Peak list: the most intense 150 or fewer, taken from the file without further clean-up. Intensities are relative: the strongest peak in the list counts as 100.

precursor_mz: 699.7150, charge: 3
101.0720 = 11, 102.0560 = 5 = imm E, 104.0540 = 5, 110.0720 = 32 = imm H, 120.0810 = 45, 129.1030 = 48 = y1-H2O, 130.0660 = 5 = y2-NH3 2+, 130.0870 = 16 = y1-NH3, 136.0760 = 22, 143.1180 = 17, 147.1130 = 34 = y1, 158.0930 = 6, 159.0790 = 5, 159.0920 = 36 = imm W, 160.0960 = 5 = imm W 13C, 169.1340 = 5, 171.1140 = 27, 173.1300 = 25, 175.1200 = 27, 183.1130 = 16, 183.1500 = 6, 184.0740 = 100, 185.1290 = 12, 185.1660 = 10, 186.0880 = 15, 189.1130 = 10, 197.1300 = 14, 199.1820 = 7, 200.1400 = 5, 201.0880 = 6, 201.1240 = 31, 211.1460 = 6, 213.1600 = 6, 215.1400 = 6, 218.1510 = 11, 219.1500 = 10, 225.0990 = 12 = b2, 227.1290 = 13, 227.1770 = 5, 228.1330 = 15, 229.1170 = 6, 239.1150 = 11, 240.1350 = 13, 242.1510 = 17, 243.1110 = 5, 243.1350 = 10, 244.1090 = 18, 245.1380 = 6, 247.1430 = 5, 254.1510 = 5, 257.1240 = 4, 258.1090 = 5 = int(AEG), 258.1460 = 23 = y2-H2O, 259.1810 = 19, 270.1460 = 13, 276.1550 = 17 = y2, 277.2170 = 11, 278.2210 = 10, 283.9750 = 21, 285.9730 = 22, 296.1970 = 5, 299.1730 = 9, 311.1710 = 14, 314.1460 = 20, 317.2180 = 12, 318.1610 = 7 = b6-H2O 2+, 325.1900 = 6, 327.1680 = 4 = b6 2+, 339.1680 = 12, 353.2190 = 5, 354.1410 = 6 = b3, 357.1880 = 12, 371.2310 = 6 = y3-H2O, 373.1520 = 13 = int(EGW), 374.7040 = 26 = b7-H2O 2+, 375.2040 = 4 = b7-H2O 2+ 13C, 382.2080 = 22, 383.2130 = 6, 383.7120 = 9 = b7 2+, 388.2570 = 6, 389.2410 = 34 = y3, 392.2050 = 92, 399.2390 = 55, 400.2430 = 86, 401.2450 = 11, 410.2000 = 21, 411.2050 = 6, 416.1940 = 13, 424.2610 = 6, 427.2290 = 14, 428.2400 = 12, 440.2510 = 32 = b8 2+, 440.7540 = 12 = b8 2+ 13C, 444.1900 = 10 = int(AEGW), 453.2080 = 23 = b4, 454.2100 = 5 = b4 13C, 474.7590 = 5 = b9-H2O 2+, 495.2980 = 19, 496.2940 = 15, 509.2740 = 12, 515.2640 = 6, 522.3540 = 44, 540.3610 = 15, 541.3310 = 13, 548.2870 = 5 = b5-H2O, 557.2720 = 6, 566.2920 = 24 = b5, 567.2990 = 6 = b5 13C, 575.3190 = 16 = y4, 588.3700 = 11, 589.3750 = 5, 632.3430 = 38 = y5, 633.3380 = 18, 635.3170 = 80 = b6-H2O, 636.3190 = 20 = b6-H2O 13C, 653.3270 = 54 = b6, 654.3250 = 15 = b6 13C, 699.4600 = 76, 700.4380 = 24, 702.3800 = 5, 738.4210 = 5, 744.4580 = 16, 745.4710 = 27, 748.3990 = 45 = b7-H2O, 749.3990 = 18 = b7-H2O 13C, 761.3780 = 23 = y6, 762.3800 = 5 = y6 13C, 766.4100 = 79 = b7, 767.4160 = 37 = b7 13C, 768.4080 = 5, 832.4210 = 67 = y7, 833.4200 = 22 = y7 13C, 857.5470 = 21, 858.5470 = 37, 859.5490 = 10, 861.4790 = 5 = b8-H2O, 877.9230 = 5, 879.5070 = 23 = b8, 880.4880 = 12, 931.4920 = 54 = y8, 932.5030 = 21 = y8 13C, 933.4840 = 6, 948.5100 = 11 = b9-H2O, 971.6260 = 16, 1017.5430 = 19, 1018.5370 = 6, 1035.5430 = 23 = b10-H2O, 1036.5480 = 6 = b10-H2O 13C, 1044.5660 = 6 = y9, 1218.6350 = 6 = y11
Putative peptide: HSEVLSLLSSLVAEGWLEK (confidence 0.99)
PTMs: none | Molecular formula: C95H153N23O30 | Theoretical neutral mass: 2096.1154 Da | Precursor error: +3.7 ppm | Intensity explained: 42% | Cleavages seen: 16 of 18 | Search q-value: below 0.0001 | Protein: Non-structural maintenance of chromosomes element 1 homolog (NCU06992, Q7SAF8) | Order not shown by the fragments: H1-S2

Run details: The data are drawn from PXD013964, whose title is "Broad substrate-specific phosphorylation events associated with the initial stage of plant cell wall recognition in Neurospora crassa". This one is from Neurospora crassa. Sample details: strain: FGSC 2489; genotype: wild type; medium: Vogel's salts, pre-grown on 2% sucrose; treatment: D-xylose; dose: 2 mM; time: 2 minute. Enzymatic digestion was performed using trypsin. Recorded on Q Exactive.